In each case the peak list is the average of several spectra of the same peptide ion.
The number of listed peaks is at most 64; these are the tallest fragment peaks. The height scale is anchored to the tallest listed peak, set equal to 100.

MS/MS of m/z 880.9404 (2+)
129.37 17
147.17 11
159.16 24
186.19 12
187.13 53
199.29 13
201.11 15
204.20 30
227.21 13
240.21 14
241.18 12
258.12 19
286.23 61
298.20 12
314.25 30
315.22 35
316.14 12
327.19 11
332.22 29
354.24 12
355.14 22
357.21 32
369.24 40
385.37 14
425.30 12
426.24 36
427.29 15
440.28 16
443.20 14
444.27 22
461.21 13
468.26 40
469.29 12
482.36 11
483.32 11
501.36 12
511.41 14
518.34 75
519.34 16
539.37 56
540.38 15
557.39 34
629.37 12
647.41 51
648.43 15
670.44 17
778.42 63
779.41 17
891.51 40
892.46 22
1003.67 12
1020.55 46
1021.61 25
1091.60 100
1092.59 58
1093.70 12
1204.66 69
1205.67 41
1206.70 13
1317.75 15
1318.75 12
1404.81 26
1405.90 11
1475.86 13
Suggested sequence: DAVASLIAELMEGEQGK
ID confidence: 99%
Mods: none; Chemical formula: C74H125N19O28S; Intensity explained: 77%; Backbone bonds with an ion: 15 of 16; Residues whose order the peaks leave open: D1-A2
Peak identities: [(147.17, "y1+"), (159.16, "a2+"), (186.19, "y2-H2O+"), (187.13, "b2+"), (204.20, "y2+"), (258.12, "a3+"), (286.23, "b3+"), (314.25, "y3-H2O+"), (315.22, "y3-NH3+"), (332.22, "y3+"), (357.21, "b4+"), (426.24, "b5-H2O+"), (444.27, "b5+"), (461.21, "y4+"), (501.36, "y5-NH3+"), (518.34, "y5+"), (519.34, "y5+ isotope"), (539.37, "b6-H2O+"), (540.38, "b6-H2O+ isotope"), (557.39, "b6+"), (629.37, "y6-H2O+"), (647.41, "y6+"), (648.43, "y6+ isotope"), (670.44, "b7+"), (778.42, "y7+"), (779.41, "y7+ isotope"), (891.51, "y8+"), (892.46, "y8+ isotope"), (1020.55, "y9+"), (1021.61, "y9+ isotope"), (1091.60, "y10+"), (1092.59, "y10+ isotope"), (1204.66, "y11+"), (1205.67, "y11+ isotope"), (1317.75, "y12+"), (1318.75, "y12+ isotope"), (1404.81, "y13+"), (1405.90, "y13+ isotope"), (1475.86, "y14+")]

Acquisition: Species sampled: Zea mays. Note that fragmentation was by HCD. MS2 resolution: low (0.5 m/z tolerance).